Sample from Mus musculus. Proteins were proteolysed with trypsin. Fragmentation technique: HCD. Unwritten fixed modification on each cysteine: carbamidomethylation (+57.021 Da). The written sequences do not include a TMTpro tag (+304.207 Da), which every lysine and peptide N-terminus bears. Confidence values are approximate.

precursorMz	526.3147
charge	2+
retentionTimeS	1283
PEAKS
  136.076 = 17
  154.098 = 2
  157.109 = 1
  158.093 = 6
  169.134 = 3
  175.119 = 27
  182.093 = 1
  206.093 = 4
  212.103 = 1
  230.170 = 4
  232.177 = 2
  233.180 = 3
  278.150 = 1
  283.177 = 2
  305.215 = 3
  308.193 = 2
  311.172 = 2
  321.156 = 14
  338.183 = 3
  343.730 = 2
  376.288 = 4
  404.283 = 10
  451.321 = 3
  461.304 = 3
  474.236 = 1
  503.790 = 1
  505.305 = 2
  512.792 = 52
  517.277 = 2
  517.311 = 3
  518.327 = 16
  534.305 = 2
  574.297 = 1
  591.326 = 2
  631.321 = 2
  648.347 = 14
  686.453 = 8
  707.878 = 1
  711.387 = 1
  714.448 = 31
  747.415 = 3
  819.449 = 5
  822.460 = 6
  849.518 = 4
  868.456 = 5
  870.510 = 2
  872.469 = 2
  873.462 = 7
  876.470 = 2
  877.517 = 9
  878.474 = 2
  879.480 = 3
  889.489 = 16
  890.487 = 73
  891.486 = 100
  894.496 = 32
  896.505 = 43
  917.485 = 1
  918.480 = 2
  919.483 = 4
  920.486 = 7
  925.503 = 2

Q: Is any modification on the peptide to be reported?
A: No modifications to list.

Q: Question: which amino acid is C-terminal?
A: R, that is, arginine.

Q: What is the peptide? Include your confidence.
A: VGGPVYR (confidence 0.99)

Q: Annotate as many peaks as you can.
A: b5 at 714.448, y1 at 175.119, Y immonium at 136.076, b3 at 518.327, y6 at 648.347, y2-NH3 at 321.156, b1 at 404.283, b6 at 877.517, a5 at 686.453, y1-NH3 at 158.093, a6 at 849.518, a1 at 376.288, p-H2O++ at 517.311, cleaved tag at 305.215, b2 at 461.304, y2 at 338.183, y4-NH3 at 517.277, y4 at 534.305, int(GGPV) at 311.172, y5 at 591.326, y6-NH3 at 631.321, y5-NH3 at 574.297, int(GGP) at 212.103, y1-H2O at 157.109

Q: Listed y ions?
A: y1, y2, y4, y5 and y6.